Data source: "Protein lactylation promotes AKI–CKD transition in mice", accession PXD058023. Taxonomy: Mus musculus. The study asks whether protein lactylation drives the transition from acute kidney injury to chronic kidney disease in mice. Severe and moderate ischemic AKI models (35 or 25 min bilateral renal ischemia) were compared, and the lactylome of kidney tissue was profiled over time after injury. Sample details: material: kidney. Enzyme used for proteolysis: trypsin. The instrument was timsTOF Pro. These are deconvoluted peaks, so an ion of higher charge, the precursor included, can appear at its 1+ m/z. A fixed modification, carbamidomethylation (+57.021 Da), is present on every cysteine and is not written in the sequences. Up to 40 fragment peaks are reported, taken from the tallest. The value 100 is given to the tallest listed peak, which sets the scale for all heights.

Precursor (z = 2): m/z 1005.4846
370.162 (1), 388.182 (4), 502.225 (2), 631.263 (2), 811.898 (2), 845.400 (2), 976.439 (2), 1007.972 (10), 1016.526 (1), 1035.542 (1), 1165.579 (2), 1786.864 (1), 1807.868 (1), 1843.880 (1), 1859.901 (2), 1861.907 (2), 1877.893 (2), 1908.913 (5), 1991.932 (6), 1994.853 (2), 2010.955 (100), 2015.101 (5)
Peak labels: y4 (388.182) | y5 +N (502.225) | y6 +E (631.263) | y7 +K[+86.0368] (845.400) | y8 +M (976.439) | b10 (1165.579) | b13++ +K[+86.0368]EN (811.898) | b16 +PSA (1877.893) | b9-H2O (1016.526) | b16-H2O (1859.901)
Proposed peptides:
- ILYHSSFSVMK[+86.0368]ENPSAN (40%)